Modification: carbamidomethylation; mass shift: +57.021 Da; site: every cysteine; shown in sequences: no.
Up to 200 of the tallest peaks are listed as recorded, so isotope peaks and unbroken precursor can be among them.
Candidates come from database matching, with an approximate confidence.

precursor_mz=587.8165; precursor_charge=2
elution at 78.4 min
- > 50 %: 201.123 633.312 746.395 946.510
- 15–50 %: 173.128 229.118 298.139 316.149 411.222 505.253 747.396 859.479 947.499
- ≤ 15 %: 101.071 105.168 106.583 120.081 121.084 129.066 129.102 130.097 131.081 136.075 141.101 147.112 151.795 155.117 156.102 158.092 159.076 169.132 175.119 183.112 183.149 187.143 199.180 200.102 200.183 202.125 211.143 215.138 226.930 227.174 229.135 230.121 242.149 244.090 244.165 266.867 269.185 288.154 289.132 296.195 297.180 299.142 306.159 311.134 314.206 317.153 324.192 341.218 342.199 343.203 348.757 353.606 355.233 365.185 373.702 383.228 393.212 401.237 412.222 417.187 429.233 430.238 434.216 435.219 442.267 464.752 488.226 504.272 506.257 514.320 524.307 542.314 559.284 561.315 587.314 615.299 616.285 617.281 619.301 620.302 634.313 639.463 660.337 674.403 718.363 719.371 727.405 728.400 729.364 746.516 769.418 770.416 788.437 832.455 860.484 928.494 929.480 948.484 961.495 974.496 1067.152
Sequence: DLSLLQAQMR (firm, 99%)
Modified residues: none
Chemical formula: C49H87N15O16S
Theoretical neutral mass: 1173.6176 Da
Explained intensity: 80%
Bonds covered: 8 of 9
Taxon: Marchantia polymorpha
Residues the ladder does not order: D1-L2
Assigned peaks:
175.119	y1
306.159	y2
434.216	y3
505.253	y4
633.312	y5
746.395	y6
373.702	y6++
859.479	y7
946.510	y8
229.118	b2
316.149	b3
429.233	b4
542.314	b5
158.092	y1-NH3
289.132	y2-NH3
417.187	y3-NH3
488.226	y4-NH3
616.285	y5-NH3
729.364	y6-NH3
365.185	y6-NH3++
928.494	y8-H2O
929.480	y8-NH3
464.752	y8-H2O++
298.139	b3-H2O
411.222	b4-H2O
524.307	b5-H2O
201.123	a2
288.154	a3
401.237	a4
514.320	a5
199.180	internal-LL-CO
200.102	internal-QA
227.174	internal-LL
242.149	internal-LQ
296.195	internal-LSL-H2O
314.206	internal-LSL
355.233	internal-LLQ
442.267	internal-SLLQ
101.071	Imm-Q
200.183	internal-LL-CO 13C
202.125	a2 13C
230.121	b2 13C
299.142	b3-H2O 13C
317.153	b3 13C
412.222	b4-H2O 13C
430.238	b4 13C
435.219	y3 13C
506.257	y4 13C
634.313	y5 13C
747.396	y6 13C
860.484	y7 13C

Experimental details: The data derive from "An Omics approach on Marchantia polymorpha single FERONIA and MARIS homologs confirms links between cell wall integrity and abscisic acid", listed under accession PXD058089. The sample was taken from Marchantia polymorpha. Peptides were produced with trypsin as the protease. The spectra come from Q Exactive Plus, and fragmentation was by HCD.